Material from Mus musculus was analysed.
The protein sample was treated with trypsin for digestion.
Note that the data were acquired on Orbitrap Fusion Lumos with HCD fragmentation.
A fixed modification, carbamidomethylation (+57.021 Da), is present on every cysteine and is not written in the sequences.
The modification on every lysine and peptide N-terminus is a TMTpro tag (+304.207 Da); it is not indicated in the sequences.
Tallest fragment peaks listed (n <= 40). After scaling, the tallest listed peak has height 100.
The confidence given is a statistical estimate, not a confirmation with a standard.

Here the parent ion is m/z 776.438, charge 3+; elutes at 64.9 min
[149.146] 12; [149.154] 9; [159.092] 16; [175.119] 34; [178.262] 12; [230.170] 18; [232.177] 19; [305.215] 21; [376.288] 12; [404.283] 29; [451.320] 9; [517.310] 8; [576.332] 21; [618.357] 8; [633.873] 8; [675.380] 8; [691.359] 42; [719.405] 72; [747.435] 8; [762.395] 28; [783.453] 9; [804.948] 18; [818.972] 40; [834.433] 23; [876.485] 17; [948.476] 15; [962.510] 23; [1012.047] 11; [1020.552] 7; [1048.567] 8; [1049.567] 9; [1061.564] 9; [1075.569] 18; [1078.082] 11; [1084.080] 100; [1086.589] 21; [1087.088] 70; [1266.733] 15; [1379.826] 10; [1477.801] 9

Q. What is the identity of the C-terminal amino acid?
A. R = arginine.

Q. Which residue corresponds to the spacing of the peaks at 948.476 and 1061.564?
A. The gap is 113.088, which matches leucine or isoleucine (L/I), residue mass 113.084.

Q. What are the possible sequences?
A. VGDDAWIKDTTGTALR
Assignment confidence: 99%
Other possibilities: nothing close

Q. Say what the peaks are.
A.
159.092 → imm. W
175.119 → y1
305.215 → tag ion
376.288 → a1
404.283 → b1
517.310 → y5
576.332 → b3
618.357 → y6
633.873 → y9++
691.359 → b4
719.405 → y7
747.435 → b8++
762.395 → b5
783.453 → y11++
804.948 → b9++
818.972 → y12++
834.433 → y8
876.485 → y13++
948.476 → b6
962.510 → y15++
1020.552 → b14++
1061.564 → b7
1266.733 → y9
1379.826 → y10

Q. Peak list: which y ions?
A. y1, y5, y6, y7, y8, y9, y10, y11, y12, y13 and y15.